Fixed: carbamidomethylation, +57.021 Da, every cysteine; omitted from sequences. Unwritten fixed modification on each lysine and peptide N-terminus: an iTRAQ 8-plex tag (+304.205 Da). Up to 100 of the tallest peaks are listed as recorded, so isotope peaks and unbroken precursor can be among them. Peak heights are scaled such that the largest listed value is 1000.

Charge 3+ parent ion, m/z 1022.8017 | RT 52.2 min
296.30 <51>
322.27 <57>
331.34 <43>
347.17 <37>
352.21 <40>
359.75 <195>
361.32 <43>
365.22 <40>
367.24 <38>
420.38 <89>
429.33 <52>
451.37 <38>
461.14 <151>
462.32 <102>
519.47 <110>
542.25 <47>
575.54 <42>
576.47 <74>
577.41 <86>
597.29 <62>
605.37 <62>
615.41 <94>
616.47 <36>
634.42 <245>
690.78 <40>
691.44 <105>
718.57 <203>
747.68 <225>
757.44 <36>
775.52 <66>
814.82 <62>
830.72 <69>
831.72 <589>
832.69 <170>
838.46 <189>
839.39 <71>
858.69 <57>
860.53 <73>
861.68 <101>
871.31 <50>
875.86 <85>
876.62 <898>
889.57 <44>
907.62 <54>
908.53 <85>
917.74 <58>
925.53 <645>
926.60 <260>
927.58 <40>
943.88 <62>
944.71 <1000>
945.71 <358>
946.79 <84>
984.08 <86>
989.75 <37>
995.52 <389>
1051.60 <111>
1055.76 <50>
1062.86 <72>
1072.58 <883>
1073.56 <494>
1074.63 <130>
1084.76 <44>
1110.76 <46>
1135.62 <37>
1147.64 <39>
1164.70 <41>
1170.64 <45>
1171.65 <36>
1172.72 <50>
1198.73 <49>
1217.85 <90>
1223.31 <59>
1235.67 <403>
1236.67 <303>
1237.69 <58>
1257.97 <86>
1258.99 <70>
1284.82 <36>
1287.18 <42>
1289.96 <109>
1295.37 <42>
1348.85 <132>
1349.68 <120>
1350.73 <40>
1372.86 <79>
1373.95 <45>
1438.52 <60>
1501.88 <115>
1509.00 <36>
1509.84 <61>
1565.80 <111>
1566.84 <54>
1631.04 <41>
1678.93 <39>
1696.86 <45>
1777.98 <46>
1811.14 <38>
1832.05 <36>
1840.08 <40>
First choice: HYLILPSEDEGCLYFSM(ox)DDGQTR (prob. 90%)
Formula: C126[13C]7H200N33[15N]O45S2
Calculated mass: 3065.4053 Da
Explained intensity: 56%
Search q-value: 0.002
Protein match: Growth factor receptor-bound protein 7 (Grb7, Q9QZC5)
Order not shown by the fragments: H1-Y2, P6-E8, G11-C12, D19-R23
Interpreted peaks:
b3^2+ 359.75
y5 576.47
a2 577.41
b2 605.37
y6 691.44
b3 718.57
b4 831.72
b4 M+1 832.69
y7 838.46
y7 M+1 839.39
y8-17 908.53
y8 925.53
y8 M+1 926.60
b5 944.71
b5 M+1 945.71
y9 1072.58
y9 M+1 1073.56
b7-18 1110.76
y10 1235.67
y10 M+1 1236.67
b8 1257.97
b8 M+1 1258.99
y11 1348.85
y11 M+1 1349.68
b9 1372.86
b9 M+1 1373.95
b10 1501.88
y13 1565.80
y13 M+1 1566.84
b13 1832.05

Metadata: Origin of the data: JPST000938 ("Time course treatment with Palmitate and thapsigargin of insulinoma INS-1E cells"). The sample under study is from Rattus rattus. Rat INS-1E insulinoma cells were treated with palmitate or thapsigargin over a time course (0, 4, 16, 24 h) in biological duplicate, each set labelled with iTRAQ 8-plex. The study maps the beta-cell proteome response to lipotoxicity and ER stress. The sample: material: INS-1E insulinoma cells; strain: INS-1E. Enzyme: trypsin. Instrument and fragmentation method: LTQ Orbitrap Velos, CID. Fragment tolerance: 0.5 m/z.